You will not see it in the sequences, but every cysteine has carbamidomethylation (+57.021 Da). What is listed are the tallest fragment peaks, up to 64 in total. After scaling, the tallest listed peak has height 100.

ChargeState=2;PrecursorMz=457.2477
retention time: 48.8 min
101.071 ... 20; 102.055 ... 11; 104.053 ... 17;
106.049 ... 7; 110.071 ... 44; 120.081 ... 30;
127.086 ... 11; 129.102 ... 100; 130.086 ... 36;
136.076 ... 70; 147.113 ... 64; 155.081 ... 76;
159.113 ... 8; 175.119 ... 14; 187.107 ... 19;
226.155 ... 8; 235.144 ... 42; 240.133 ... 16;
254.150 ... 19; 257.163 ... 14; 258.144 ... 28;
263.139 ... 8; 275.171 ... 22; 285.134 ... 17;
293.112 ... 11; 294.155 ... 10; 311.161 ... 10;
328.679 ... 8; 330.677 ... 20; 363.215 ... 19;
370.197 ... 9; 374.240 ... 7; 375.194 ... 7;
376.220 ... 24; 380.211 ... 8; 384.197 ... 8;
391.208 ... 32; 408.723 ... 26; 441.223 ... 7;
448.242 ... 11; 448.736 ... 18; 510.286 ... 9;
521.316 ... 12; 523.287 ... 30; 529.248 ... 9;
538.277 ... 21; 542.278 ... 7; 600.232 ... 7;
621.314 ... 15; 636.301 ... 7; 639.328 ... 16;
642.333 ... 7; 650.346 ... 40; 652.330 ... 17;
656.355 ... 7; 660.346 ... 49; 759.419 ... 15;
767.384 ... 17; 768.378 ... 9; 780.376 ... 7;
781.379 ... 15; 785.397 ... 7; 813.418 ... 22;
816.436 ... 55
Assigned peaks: y1 (147.113) | y2 (275.171) | y3 (376.220) | y4 (523.287) | y5 (660.346) | y5^2 (330.677) | y6 (759.419) | y6^2 (380.211) | y7 (816.436) | y7^2 (408.723) | b2 (155.081) | b3 (254.150) | b4 (391.208) | b5 (538.277) | b6 (639.328) | b7 (767.384) | b7^2 (384.197) | y1-H2O (129.102) | y1-NH3 (130.086) | y2-H2O (257.163) | y2-NH3 (258.144) | y5-H2O (642.333) | b6-H2O (621.314) | b6-H2O^2 (311.161) | b7-H2O^2 (375.194) | a2 (127.086) | a3 (226.155) | a4 (363.215) | a5 (510.286) | parent-H2O^2 (448.242) | parent-NH3^2 (448.736) | internal HF (285.134) | internal GVH (294.155) | internal GVHF (441.223) | immonium Q (101.071) | immonium H (110.071) | immonium F (120.081)
Match: PGVHFTQK
Probability: 99%
Elemental formula: C42H64N12O11 | Mass error: -1.0 ppm | Cleavages seen: 7 of 7 | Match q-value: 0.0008 | Measured neutral mass: 912.481 Da | Specificity: one end was not made by the enzyme

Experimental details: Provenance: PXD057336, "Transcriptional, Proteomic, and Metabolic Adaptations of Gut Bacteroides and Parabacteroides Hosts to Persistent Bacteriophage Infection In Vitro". The proteins were cleaved with trypsin. Precursors were fragmented using HCD; instrument: Orbitrap Exploris 480.